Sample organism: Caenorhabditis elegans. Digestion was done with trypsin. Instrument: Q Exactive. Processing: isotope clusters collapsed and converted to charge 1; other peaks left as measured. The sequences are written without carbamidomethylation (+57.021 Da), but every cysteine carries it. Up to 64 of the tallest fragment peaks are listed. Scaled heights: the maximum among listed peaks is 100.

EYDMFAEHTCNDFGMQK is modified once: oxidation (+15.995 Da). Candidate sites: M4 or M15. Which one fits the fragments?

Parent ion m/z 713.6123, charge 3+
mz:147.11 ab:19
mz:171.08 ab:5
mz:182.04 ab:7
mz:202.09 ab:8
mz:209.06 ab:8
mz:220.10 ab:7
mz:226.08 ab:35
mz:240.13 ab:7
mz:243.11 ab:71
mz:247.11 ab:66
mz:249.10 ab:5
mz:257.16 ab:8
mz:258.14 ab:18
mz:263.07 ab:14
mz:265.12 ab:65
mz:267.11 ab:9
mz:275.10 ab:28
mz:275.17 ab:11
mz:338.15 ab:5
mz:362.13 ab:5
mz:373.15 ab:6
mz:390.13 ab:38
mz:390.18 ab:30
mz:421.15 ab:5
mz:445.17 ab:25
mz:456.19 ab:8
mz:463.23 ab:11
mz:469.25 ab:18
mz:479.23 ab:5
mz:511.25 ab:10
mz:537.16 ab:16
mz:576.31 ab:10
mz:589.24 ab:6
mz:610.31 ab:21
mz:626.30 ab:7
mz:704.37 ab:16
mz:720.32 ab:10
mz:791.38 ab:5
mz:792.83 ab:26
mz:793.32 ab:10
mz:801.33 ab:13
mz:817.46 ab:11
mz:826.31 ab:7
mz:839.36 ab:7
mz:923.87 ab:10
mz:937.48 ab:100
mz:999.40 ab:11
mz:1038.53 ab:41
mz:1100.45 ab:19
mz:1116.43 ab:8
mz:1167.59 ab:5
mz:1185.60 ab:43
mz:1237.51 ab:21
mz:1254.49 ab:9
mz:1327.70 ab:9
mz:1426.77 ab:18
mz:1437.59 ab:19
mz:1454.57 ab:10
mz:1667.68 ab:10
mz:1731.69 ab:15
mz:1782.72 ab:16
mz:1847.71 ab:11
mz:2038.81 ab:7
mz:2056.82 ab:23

It is M4, and not M15, that fits y13++ at 792.83, y9 at 1100.45 and y10 at 1237.51. Site = M4; peptide = EYDM(+15.99)FAEHTCNDFGMQK.

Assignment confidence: high
Peak labels: y1 = 147.11; y2 = 275.17; y4 = 463.23; y7 = 839.36; y8 = 999.40; y9 = 1100.45; y10 = 1237.51; y12 = 1437.59; y13++ = 792.83; y14 = 1731.69; y15++ = 923.87; y2-H2O = 257.16; y2-NH3 = 258.14; y14-CH4SO = 1667.68; y15-CH4SO = 1782.72; b2-H2O = 275.10; b3-H2O = 390.13; b4-H2O = 537.16; a2 = 265.12; int(AEH) = 338.15